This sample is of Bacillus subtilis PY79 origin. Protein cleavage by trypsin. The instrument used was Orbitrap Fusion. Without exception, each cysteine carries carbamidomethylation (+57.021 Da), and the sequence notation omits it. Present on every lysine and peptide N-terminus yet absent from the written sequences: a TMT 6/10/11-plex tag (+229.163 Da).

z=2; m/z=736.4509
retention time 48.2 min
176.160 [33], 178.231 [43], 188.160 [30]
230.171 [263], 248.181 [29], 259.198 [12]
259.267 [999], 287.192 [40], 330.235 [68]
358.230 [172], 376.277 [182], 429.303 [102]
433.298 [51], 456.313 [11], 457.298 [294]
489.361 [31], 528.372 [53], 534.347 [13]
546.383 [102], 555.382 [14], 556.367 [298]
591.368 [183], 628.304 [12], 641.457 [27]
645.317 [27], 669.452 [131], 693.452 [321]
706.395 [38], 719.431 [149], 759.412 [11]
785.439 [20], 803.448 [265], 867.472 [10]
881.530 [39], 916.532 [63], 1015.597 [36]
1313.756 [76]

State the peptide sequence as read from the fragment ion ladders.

The precursor ion (m/z 736.4509, charge 2+) has a neutral mass of 1470.887 Da.

y series (read from the C-terminus; start 19.018, water plus a proton):
y1 376.277: +357.259 = K(+229.16)
y2 433.298: +57.021 = G
y3 534.347: +101.049 = T
y4 591.368: +57.021 = G
y5 706.395: +115.027 = possibly D
y6 803.448: +97.053 = P
y7 916.532: +113.084 = L/I
y8 1015.597: +99.065 = V
Remaining mass between the last y ion and MH+: 456.30 = perhaps A + R, or L/I + N, or Q + V, after taking off the terminal +229.16 (order unknown)

b-ion ladder, read starting at the N-terminus, from a single proton (1.007):
b1 287.192: +286.185 = G with the terminal +229.16
b2 358.230: +71.038 = A
b3 457.298: +99.068 = V
b4 556.367: +99.069 = V
b5 669.452: +113.085 = L/I
b7 881.530: +212.078 = perhaps D + P (order unknown)

Together the steps give GAVVLP<gap 115.027>GTGK, with each open stretch written as its mass. Leu and Ile weigh the same, so both are written L.

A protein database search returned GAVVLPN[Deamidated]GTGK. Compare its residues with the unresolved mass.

The gap of 115.027 is N[Deamidated], calculated 115.027.
Total: 1470.881 Da calculated, 1470.887 Da from the precursor.

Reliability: 99%
Annotated peaks: y1 at 376.28, y2 at 433.30, y3 at 534.35, y4 at 591.37, y5 at 706.40, y6 at 803.45, y7 at 916.53, y8 at 1015.60, b1 at 287.19, b2 at 358.23, b3 at 457.30, b4 at 556.37, b5 at 669.45, b7 at 881.53, y6-H2O at 785.44, a1 at 259.20, a2 at 330.24, a3 at 429.30, a4 at 528.37, a5 at 641.46, whole tag at 230.17